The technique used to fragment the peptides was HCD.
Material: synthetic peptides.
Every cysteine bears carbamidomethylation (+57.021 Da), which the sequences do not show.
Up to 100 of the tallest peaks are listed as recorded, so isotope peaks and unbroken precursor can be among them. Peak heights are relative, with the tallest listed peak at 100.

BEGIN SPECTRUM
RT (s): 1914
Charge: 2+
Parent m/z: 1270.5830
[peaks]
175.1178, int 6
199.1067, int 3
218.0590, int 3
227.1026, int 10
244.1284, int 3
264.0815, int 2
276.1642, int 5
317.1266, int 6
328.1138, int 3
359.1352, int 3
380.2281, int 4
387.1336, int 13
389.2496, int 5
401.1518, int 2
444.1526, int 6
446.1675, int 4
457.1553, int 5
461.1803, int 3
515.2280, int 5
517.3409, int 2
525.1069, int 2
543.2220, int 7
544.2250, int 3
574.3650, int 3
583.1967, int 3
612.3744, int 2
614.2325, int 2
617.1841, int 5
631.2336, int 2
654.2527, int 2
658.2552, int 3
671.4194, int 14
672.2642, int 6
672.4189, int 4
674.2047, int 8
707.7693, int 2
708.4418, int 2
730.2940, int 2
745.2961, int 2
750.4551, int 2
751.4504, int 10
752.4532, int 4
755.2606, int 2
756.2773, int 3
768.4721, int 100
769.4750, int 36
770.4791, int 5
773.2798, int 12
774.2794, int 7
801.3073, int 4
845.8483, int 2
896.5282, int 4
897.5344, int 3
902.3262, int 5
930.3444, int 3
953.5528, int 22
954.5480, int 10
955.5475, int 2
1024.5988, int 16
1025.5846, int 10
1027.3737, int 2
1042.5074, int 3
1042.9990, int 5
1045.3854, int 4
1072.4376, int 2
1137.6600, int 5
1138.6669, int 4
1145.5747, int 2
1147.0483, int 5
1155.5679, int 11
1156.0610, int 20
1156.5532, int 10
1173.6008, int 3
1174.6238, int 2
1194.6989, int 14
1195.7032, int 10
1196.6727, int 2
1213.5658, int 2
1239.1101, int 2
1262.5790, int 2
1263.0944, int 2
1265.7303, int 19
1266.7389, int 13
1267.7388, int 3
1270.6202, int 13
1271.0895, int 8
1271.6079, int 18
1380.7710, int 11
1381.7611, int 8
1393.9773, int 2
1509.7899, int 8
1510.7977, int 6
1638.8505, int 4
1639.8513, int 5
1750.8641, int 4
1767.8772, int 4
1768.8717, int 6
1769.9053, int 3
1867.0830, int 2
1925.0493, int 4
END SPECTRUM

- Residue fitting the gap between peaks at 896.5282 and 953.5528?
  Observed difference: 57.0246. Matching residue: glycine (G). Residue mass: 57.0215.

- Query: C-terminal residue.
  Arginine (R)

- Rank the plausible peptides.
  DDPECGVEEEDAGLAGQPPGKLTR [very high, 99%]

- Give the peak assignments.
  y1 = 175.12; internal PE-CO = 199.11; internal CG = 218.06; internal PE = 227.10; y2 = 276.16; internal CGV = 317.13; b3 = 328.11; internal PPGK = 380.23; internal PEC = 387.13; y3 = 389.25; internal PECG = 444.15; internal ECGV = 446.17; b4 = 457.16; y4 = 517.34; internal PECGV = 543.22; internal PECGV isotope = 544.23; y5 = 574.37; b5 = 617.18; y6 = 671.42; internal PECGVE = 672.26; y6 isotope = 672.42; b6 = 674.20; y7-H2O = 750.46; y7-NH3 = 751.45; y7-NH3 isotope = 752.45; b7-H2O = 755.26; y7 = 768.47; y7 isotope = 769.48; y7 2nd isotope = 770.48; b7 = 773.28; b7 isotope = 774.28; y8 = 896.53; y8 isotope = 897.53; b8 = 902.33; y9 = 953.55; y9 isotope = 954.55; y9 2nd isotope = 955.55; y10 = 1024.60; y20²⁺ = 1042.51; y11 = 1137.66; y11 isotope = 1138.67; y22-NH3²⁺ = 1147.05; y22²⁺ = 1155.57; y22²⁺ isotope = 1156.06; y22²⁺ 2nd isotope = 1156.55; y12 = 1194.70; y12 isotope = 1195.70; y13 = 1265.73; y13 isotope = 1266.74; y13 2nd isotope = 1267.74; y14 = 1380.77; y15 = 1509.79; y15 isotope = 1510.80; y16 = 1638.85; y16 isotope = 1639.85; y17-NH3 = 1750.86; y17 = 1767.88; y17 isotope = 1768.87

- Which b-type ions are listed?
  b3, b4, b5, b6, b7 and b8.

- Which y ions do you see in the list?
  y1, y2, y3, y4, y5, y6, y7, y8, y9, y10, y11, y12, y13, y14, y15, y16, y17, y20 and y22.